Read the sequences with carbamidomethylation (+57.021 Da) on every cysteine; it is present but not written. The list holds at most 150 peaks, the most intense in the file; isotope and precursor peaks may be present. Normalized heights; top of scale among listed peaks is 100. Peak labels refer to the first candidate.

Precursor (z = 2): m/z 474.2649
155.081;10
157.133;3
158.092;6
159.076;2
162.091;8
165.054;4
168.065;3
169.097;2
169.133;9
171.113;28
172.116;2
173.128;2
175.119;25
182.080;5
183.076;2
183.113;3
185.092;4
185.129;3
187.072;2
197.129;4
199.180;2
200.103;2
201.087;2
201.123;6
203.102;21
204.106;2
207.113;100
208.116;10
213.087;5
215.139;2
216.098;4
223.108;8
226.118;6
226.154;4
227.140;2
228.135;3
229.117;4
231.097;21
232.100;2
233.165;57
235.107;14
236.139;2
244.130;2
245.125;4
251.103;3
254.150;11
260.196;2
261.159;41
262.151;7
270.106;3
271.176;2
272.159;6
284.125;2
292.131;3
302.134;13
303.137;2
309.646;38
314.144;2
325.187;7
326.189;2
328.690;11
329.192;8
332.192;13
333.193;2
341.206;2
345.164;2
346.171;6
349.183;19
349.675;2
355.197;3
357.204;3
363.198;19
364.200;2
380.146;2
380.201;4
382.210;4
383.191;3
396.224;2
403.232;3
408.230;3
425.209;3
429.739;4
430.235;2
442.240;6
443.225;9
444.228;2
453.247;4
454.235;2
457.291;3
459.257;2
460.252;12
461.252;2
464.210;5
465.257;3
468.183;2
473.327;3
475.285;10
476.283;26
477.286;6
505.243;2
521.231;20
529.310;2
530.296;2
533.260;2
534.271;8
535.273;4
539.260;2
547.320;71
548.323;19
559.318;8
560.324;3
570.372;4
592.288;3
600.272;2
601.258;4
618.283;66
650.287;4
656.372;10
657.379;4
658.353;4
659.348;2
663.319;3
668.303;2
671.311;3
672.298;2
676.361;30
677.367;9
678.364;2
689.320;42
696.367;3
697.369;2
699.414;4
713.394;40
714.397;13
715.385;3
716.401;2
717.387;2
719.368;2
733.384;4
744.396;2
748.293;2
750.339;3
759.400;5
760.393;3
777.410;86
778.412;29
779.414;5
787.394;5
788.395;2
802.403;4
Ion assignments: 158.09 y_1-NH3 | 171.11 b_2 | 172.12 b_2+i | 175.12 y_1 | 245.13 y_2-NH3 | 254.15 b_3-H2O | 262.15 y_2 | 272.16 b_3 | 284.13 internal-TEA-H2O | 302.13 internal-TEA | 303.14 internal-TEA+i | 346.17 y_3-NH3 | 363.20 y_3 | 364.20 y_3+i | 380.20 y_7-H2O(2+) | 383.19 b_4-H2O | 429.74 y_8-H2O(2+) | 459.26 y_4-NH3 | 465.26 precursor-H2O(2+) | 476.28 y_4 | 477.29 y_4+i | 529.31 y_5-H2O | 530.30 y_5-NH3 | 547.32 y_5 | 548.32 y_5+i | 658.35 y_6-H2O | 676.36 y_6 | 677.37 y_6+i | 678.36 y_6+2i | 759.40 y_7-H2O | 777.41 y_7 | 778.41 y_7+i | 779.41 y_7+2i
Proposed sequence: AVTEALTSR (90%)
Modified residues: none
Molecular formula: C39H70N12O15
Share of listed intensity explained: 33%
Protein match: Restriction endonuclease type II NotI domain-containing protein (SPO1048, Q5LUK6)
Measured neutral mass: 946.515 Da
Order not fixed by the main ion series: A1-V2
Further peaks fit a co-eluting peptide: SFGPVQANK, charge 2, m/z 474.25; its peaks: 235.11 b_2 | 292.13 b_3 | 332.19 y_3 | 460.25 y_4 | 559.32 y_5 | 656.37 y_6 | 713.39 y_7

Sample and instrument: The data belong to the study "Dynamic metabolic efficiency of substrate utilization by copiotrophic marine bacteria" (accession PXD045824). Species in the dataset: Alteromonas macleodii and Ruegeria pomeroyi DSS-3. Experimental condition: strain: DSS-3; material: cells; medium: acetate. Digestion enzyme: trypsin. Note that the instrument was Orbitrap Fusion.